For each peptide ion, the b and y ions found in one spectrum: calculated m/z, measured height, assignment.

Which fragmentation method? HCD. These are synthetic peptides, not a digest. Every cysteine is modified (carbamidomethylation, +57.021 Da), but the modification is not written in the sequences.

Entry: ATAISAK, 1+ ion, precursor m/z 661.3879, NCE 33
Peak: 147.113 / 24 y(1),
Peak: 173.092 / 8 b(2),
Peak: 218.150 / 25 y(2),
Peak: 244.129 / 25 b(3),
Peak: 305.182 / 100 y(3),
Peak: 357.213 / 15 b(4),
Peak: 418.266 / 32 y(4),
Peak: 444.245 / 13 b(5),
Peak: 489.303 / 22 y(5),
Peak: 515.282 / 5 b(6),
Peak: 590.351 / 6 y(6)

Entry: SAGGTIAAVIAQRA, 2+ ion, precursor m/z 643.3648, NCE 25
Peak: 159.076 / 9 b(2),
Peak: 216.098 / 6 b(3),
Peak: 246.156 / 9 y(2),
Peak: 273.119 / 6 b(4),
Peak: 374.167 / 18 b(5),
Peak: 374.215 / 15 y(3),
Peak: 445.252 / 44 y(4),
Peak: 487.251 / 16 b(6),
Peak: 558.336 / 50 y(5),
Peak: 564.330 / 3 y(12) 2+,
Peak: 598.841 / 10 b(13) 2+,
Peak: 629.325 / 11 b(8),
Peak: 657.404 / 43 y(6),
Peak: 728.441 / 63 y(7),
Peak: 799.478 / 100 y(8),
Peak: 841.478 / 4 b(10),
Peak: 912.562 / 32 y(9),
Peak: 1013.610 / 7 y(10),
Peak: 1070.632 / 3 y(11),
Peak: 1127.653 / 7 y(12)

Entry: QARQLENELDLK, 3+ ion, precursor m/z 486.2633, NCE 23
Peak: 147.113 / 12 y(1),
Peak: 260.197 / 88 y(2),
Peak: 299.177 / 8 b(5) 2+,
Peak: 363.698 / 25 b(6) 2+,
Peak: 366.200 / 12 y(6) 2+,
Peak: 375.224 / 21 y(3),
Peak: 420.720 / 8 b(7) 2+,
Peak: 484.263 / 12 b(4),
Peak: 485.241 / 17 b(8) 2+,
Peak: 488.308 / 38 y(4),
Peak: 597.347 / 12 b(5),
Peak: 599.297 / 25 b(10) 2+,
Peak: 617.350 / 25 y(5),
Peak: 629.344 / 17 y(10) 2+,
Peak: 664.862 / 21 y(11) 2+,
Peak: 726.389 / 12 b(6),
Peak: 731.393 / 100 y(6),
Peak: 860.436 / 21 y(7)

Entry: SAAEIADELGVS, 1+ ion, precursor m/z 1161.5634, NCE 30
Peak: 159.076 / 10 b(2),
Peak: 230.114 / 25 b(3),
Peak: 359.156 / 100 b(4),
Peak: 375.224 / 5 y(4),
Peak: 472.240 / 48 b(5),
Peak: 543.277 / 23 b(6),
Peak: 658.304 / 38 b(7),
Peak: 787.347 / 42 b(8),
Peak: 900.431 / 11 b(9),
Peak: 957.452 / 14 b(10)

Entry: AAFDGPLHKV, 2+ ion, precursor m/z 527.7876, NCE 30
Peak: 118.086 / 14 y(1),
Peak: 143.081 / 39 b(2),
Peak: 246.181 / 21 y(2),
Peak: 290.150 / 7 b(3),
Peak: 325.703 / 17 y(6) 2+,
Peak: 383.240 / 28 y(3),
Peak: 405.177 / 16 b(4),
Peak: 456.751 / 100 y(8) 2+,
Peak: 492.269 / 41 y(9) 2+,
Peak: 593.377 / 20 y(5),
Peak: 650.398 / 78 y(6),
Peak: 765.425 / 71 y(7),
Peak: 809.394 / 10 b(8),
Peak: 912.494 / 59 y(8)

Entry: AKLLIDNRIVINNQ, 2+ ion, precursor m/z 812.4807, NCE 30
Peak: 200.139 / 75 b(2),
Peak: 313.223 / 47 b(3),
Peak: 426.307 / 18 b(4),
Peak: 488.246 / 22 y(4),
Peak: 568.861 / 10 b(10) 2+,
Peak: 768.461 / 9 b(7),
Peak: 924.562 / 24 b(8),
Peak: 970.543 / 14 y(8),
Peak: 1085.570 / 26 y(9),
Peak: 1136.715 / 100 b(10),
Peak: 1198.654 / 60 y(10),
Peak: 1311.738 / 63 y(11),
Peak: 1424.822 / 48 y(12)

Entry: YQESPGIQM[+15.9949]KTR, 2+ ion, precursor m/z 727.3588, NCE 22
Peak: 175.119 / 3 y(1),
Peak: 276.167 / 8 y(2),
Peak: 292.129 / 71 b(2),
Peak: 404.262 / 3 y(3),
Peak: 421.172 / 36 b(3),
Peak: 473.761 / 19 y(8) 2+,
Peak: 508.204 / 44 b(4),
Peak: 517.277 / 29 y(9) 2+,
Peak: 551.297 / 8 y(4),
Peak: 581.798 / 44 y(10) 2+,
Peak: 645.827 / 20 y(11) 2+,
Peak: 679.356 / 21 y(5),
Peak: 775.362 / 9 b(7),
Peak: 849.461 / 4 y(7),
Peak: 946.514 / 100 y(8),
Peak: 1033.546 / 45 y(9),
Peak: 1162.589 / 47 y(10)

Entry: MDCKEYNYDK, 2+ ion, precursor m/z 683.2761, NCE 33
Peak: 147.113 / 48 y(1),
Peak: 247.075 / 26 b(2),
Peak: 262.140 / 56 y(2),
Peak: 407.105 / 26 b(3),
Peak: 414.157 / 1 b(6) 2+,
Peak: 425.203 / 31 y(3),
Peak: 471.178 / 2 b(7) 2+,
Peak: 480.227 / 10 y(7) 2+,
Peak: 535.200 / 8 b(4),
Peak: 539.246 / 29 y(4),
Peak: 560.242 / 100 y(8) 2+,
Peak: 617.756 / 35 y(9) 2+,
Peak: 664.243 / 22 b(5),
Peak: 702.309 / 51 y(5),
Peak: 827.306 / 12 b(6),
Peak: 831.352 / 72 y(6),
Peak: 941.349 / 10 b(7),
Peak: 959.447 / 39 y(7),
Peak: 1104.412 / 4 b(8),
Peak: 1119.478 / 21 y(8),
Peak: 1219.439 / 8 b(9),
Peak: 1234.505 / 20 y(9)

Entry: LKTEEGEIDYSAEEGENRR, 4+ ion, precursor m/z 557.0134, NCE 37
Peak: 175.119 / 13 y(1),
Peak: 223.135 / 5 y(3) 2+,
Peak: 242.186 / 8 b(2),
Peak: 316.167 / 15 y(5) 2+,
Peak: 343.234 / 2 b(3),
Peak: 380.688 / 17 y(6) 2+,
Peak: 394.195 / 1 b(7) 2+,
Peak: 445.210 / 10 y(7) 2+,
Peak: 445.263 / 4 y(3),
Peak: 472.277 / 2 b(4),
Peak: 480.728 / 32 y(8) 2+,
Peak: 524.244 / 85 y(9) 2+,
Peak: 601.319 / 3 b(5),
Peak: 605.776 / 100 y(10) 2+,
Peak: 631.327 / 4 y(5),
Peak: 633.298 / 1 b(11) 2+,
Peak: 658.341 / 4 b(6),
Peak: 663.289 / 88 y(11) 2+,
Peak: 719.831 / 18 y(12) 2+,
Peak: 733.338 / 1 b(13) 2+,
Peak: 760.370 / 3 y(6),
Peak: 787.383 / 22 b(7),
Peak: 812.864 / 3 y(14) 2+,
Peak: 877.385 / 2 y(15) 2+,
Peak: 889.412 / 1 y(7),
Peak: 900.467 / 2 b(8),
Peak: 1015.494 / 6 b(9)

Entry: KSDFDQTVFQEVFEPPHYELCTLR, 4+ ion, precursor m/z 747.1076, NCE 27
Peak: 175.119 / 3 y(1),
Peak: 331.161 / 2 b(3),
Peak: 361.161 / 1 b(6) 2+,
Peak: 411.685 / 4 b(7) 2+,
Peak: 461.219 / 3 b(8) 2+,
Peak: 478.230 / 2 b(4),
Peak: 534.753 / 3 b(9) 2+,
Peak: 546.269 / 8 y(8) 2+,
Peak: 593.257 / 3 b(5),
Peak: 594.795 / 4 y(9) 2+,
Peak: 598.783 / 4 b(10) 2+,
Peak: 639.977 / 3 y(15) 3+,
Peak: 643.322 / 100 y(10) 2+,
Peak: 662.365 / 1 y(5),
Peak: 663.304 / 9 b(11) 2+,
Peak: 677.986 / 2 b(17) 3+,
Peak: 689.000 / 2 y(16) 3+,
Peak: 707.843 / 6 y(11) 2+,
Peak: 712.838 / 2 b(12) 2+,
Peak: 721.315 / 5 b(6),
Peak: 781.377 / 29 y(12) 2+,
Peak: 791.408 / 3 y(6),
Peak: 822.363 / 16 b(7),
Peak: 830.911 / 27 y(13) 2+,
Peak: 895.433 / 36 y(14) 2+,
Peak: 921.431 / 39 b(8),
Peak: 954.471 / 4 y(7),
Peak: 959.462 / 9 y(15) 2+,
Peak: 1016.476 / 3 b(17) 2+,
Peak: 1032.996 / 11 y(16) 2+,
Peak: 1068.500 / 12 b(9),
Peak: 1091.530 / 2 y(8),
Peak: 1188.583 / 5 y(9),
Peak: 1196.558 / 3 b(10),
Peak: 1285.636 / 14 y(10),
Peak: 1325.601 / 4 b(11)

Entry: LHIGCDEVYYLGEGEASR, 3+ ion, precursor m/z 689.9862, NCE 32
Peak: 175.119 / 5 y(1),
Peak: 251.150 / 6 b(2),
Peak: 262.151 / 3 y(2),
Peak: 333.188 / 8 y(3),
Peak: 364.234 / 5 b(3),
Peak: 409.704 / 2 y(8) 2+,
Peak: 413.182 / 3 b(7) 2+,
Peak: 462.231 / 3 y(4),
Peak: 462.716 / 2 b(8) 2+,
Peak: 519.252 / 27 y(5),
Peak: 544.247 / 2 b(9) 2+,
Peak: 581.286 / 2 b(5),
Peak: 648.295 / 14 y(6),
Peak: 696.313 / 5 b(6),
Peak: 705.316 / 100 y(7),
Peak: 818.400 / 31 y(8),
Peak: 825.356 / 21 b(7),
Peak: 924.424 / 32 b(8),
Peak: 981.464 / 19 y(9),
Peak: 1087.488 / 29 b(9),
Peak: 1144.527 / 9 y(10),
Peak: 1250.551 / 14 b(10)

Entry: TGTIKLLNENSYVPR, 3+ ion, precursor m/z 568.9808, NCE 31
Peak: 159.076 / 32 b(2),
Peak: 175.119 / 17 y(1),
Peak: 186.124 / 2 y(3) 2+,
Peak: 260.124 / 18 b(3),
Peak: 267.655 / 1 y(4) 2+,
Peak: 272.172 / 89 y(2),
Peak: 311.171 / 4 y(5) 2+,
Peak: 364.239 / 1 b(7) 2+,
Peak: 368.193 / 2 y(6) 2+,
Peak: 371.240 / 78 y(3),
Peak: 373.208 / 6 b(4),
Peak: 421.261 / 1 b(8) 2+,
Peak: 485.782 / 6 b(9) 2+,
Peak: 489.736 / 2 y(8) 2+,
Peak: 501.303 / 6 b(5),
Peak: 534.303 / 91 y(4),
Peak: 542.803 / 2 b(10) 2+,
Peak: 546.278 / 2 y(9) 2+,
Peak: 586.320 / 12 b(11) 2+,
Peak: 614.387 / 21 b(6),
Peak: 621.336 / 100 y(5),
Peak: 666.867 / 18 y(11) 2+,
Peak: 667.851 / 3 b(12) 2+,
Peak: 723.409 / 10 y(12) 2+,
Peak: 727.471 / 23 b(7),
Peak: 735.378 / 62 y(6),
Peak: 765.912 / 10 b(14) 2+,
Peak: 773.933 / 13 y(13) 2+,
Peak: 802.444 / 11 y(14) 2+,
Peak: 841.514 / 18 b(8),
Peak: 864.421 / 16 y(7),
Peak: 970.557 / 15 b(9),
Peak: 978.464 / 10 y(8),
Peak: 1084.600 / 2 b(10),
Peak: 1091.548 / 6 y(9),
Peak: 1204.632 / 7 y(10)

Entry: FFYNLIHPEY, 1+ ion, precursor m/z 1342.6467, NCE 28
Peak: 295.144 / 3 b(2),
Peak: 408.177 / 15 y(3),
Peak: 458.207 / 2 b(3),
Peak: 545.235 / 43 y(4),
Peak: 572.250 / 9 b(4),
Peak: 658.320 / 8 y(5),
Peak: 685.334 / 29 b(5),
Peak: 771.404 / 4 y(6),
Peak: 798.419 / 20 b(6),
Peak: 885.446 / 4 y(7),
Peak: 935.477 / 100 b(7),
Peak: 1032.530 / 3 b(8),
Peak: 1048.510 / 3 y(8),
Peak: 1161.573 / 8 b(9)

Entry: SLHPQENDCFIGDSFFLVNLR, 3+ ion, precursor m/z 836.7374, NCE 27
Peak: 175.119 / 8 y(1),
Peak: 201.123 / 4 b(2),
Peak: 288.203 / 8 y(2),
Peak: 338.182 / 4 b(3),
Peak: 402.246 / 33 y(3),
Peak: 461.207 / 4 b(8) 2+,
Peak: 501.314 / 35 y(4),
Peak: 541.222 / 12 b(9) 2+,
Peak: 563.294 / 6 b(5),
Peak: 614.398 / 39 y(5),
Peak: 614.756 / 27 b(10) 2+,
Peak: 640.854 / 4 y(11) 2+,
Peak: 671.298 / 6 b(11) 2+,
Peak: 761.467 / 71 y(6),
Peak: 800.838 / 10 b(14) 2+,
Peak: 806.379 / 8 b(7),
Peak: 908.535 / 37 y(7),
Peak: 921.406 / 8 b(8),
Peak: 995.567 / 24 y(8),
Peak: 1081.437 / 29 b(9),
Peak: 1110.594 / 24 y(9),
Peak: 1167.616 / 100 y(10),
Peak: 1228.505 / 53 b(10),
Peak: 1280.700 / 18 y(11),
Peak: 1341.589 / 10 b(11)